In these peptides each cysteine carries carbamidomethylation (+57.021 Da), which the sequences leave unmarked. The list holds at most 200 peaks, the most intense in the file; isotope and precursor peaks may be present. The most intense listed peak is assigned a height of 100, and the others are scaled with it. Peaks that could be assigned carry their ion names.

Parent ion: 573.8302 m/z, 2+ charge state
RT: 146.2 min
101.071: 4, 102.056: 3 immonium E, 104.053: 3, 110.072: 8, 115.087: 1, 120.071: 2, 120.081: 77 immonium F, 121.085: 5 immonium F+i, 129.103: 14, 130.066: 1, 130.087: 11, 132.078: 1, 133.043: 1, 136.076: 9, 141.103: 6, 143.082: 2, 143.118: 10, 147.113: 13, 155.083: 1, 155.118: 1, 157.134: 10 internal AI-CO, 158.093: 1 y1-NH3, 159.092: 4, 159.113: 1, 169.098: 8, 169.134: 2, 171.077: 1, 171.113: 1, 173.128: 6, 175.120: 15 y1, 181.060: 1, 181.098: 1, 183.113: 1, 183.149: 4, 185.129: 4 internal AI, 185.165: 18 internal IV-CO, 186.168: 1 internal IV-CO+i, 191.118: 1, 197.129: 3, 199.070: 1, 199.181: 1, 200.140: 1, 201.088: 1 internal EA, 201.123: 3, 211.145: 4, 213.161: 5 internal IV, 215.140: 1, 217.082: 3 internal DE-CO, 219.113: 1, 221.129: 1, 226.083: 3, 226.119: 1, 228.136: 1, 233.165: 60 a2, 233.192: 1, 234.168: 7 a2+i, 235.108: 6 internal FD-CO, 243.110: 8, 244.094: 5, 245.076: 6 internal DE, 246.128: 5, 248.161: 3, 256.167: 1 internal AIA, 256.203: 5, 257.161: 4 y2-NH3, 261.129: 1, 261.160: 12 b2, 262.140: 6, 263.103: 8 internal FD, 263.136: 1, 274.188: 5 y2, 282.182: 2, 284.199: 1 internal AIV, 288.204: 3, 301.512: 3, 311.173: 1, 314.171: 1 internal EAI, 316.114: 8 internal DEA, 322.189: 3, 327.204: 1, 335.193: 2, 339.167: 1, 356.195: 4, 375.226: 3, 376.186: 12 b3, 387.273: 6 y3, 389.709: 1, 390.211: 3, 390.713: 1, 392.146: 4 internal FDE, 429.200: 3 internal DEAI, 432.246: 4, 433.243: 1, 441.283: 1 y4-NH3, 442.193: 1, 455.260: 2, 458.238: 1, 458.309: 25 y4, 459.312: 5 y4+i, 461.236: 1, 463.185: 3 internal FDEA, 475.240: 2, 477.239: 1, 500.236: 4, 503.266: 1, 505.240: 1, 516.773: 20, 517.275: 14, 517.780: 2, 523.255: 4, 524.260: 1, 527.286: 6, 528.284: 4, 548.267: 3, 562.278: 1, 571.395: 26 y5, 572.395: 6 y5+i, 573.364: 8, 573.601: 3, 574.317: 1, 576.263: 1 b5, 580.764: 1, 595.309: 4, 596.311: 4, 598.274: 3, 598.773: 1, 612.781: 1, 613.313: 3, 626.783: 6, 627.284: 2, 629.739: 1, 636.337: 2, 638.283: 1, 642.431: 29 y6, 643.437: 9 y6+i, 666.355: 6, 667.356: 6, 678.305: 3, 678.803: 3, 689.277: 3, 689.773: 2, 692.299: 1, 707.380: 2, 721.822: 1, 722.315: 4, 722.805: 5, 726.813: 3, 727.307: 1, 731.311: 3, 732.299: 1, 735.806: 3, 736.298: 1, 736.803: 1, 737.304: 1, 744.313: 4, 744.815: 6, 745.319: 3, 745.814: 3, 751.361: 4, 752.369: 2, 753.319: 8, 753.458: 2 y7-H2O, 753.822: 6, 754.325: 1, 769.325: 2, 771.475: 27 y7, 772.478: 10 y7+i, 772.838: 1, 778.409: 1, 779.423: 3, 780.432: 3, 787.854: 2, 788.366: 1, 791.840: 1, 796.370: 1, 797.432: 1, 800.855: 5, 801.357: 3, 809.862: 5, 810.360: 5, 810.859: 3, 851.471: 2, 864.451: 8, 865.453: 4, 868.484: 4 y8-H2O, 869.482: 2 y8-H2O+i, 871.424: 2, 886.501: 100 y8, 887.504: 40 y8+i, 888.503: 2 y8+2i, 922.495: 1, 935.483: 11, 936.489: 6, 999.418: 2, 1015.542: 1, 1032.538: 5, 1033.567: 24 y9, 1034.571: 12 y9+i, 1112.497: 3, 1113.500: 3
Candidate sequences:
1. LFDEAIAIVR, 99%
Modifications: none
Molecular formula: C53H87N13O15
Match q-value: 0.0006
Residues the ladder does not order: none

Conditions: Recorded for this sample: organism: Gallus gallus; fraction: high-pH fraction 7. The sample was digested using trypsin. Fragment spectra were generated by HCD and measured on Q Exactive.